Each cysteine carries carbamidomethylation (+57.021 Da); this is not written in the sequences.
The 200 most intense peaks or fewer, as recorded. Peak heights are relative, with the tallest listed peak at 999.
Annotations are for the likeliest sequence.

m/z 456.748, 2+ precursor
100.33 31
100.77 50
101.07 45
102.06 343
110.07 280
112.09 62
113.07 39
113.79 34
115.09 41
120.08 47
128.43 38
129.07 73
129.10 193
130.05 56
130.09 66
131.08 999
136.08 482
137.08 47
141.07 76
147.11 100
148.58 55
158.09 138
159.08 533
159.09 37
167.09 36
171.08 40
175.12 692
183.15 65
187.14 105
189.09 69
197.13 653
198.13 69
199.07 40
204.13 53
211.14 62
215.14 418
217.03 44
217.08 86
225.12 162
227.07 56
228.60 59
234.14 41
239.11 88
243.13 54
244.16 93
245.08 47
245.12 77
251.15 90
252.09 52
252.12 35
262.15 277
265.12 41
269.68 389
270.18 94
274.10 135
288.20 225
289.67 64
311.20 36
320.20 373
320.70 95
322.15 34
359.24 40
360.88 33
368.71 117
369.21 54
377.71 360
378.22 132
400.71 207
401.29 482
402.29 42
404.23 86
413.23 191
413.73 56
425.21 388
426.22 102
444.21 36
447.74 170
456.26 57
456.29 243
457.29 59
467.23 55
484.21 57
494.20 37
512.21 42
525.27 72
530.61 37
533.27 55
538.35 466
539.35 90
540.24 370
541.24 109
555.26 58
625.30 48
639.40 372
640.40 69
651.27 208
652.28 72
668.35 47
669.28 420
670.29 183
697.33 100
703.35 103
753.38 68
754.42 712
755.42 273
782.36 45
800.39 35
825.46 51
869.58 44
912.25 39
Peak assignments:
- y1, 175.12
- y2, 288.20
- y3, 401.29
- y4, 538.35
- y4++, 269.68
- y5, 639.40
- y5++, 320.20
- y6, 754.42
- y6++, 377.71
- y7, 825.46
- y7++, 413.23
- b2, 159.08
- b3, 274.10
- b5, 512.21
- b6, 625.30
- y1-NH3, 158.09
- y5-H2O++, 311.20
- y6-H2O++, 368.71
- y7-H2O++, 404.23
- b2-H2O, 141.07
- b5-H2O, 494.20
- a2, 131.08
- a5, 484.21
- precursor-H2O++, 447.74
- internal DT-CO, 189.09
- internal DT-H2O, 199.07
- internal DT, 217.08
- internal TH, 239.11
- internal HL, 251.15
- internal DTHL, 467.23
- immonium H, 110.07
- immonium R-NH3, 112.09
- y4++ isotope, 270.18
- y5++ isotope, 320.70
- y6-H2O++ isotope, 369.21
- y6++ isotope, 378.22
- y3 isotope, 402.29
- y7++ isotope, 413.73
- y4 isotope, 539.35
- y6 isotope, 755.42
Suggested sequence: SADTHLLR
Est. probability: 99%
Formula: C38H65N13O13
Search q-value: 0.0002
Source protein: L-cysteine desulfhydrase Cds1 (cds1, O69652)

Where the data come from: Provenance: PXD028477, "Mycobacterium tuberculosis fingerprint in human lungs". Species in the dataset: Homo sapiens and Mycobacterium tuberculosis H37Rv. Sample conditions: material: exhaled breath condensate; extract: total protein, trypsin digest. The peptides come from proteins digested with trypsin. Source instrument: Q Exactive HF-X.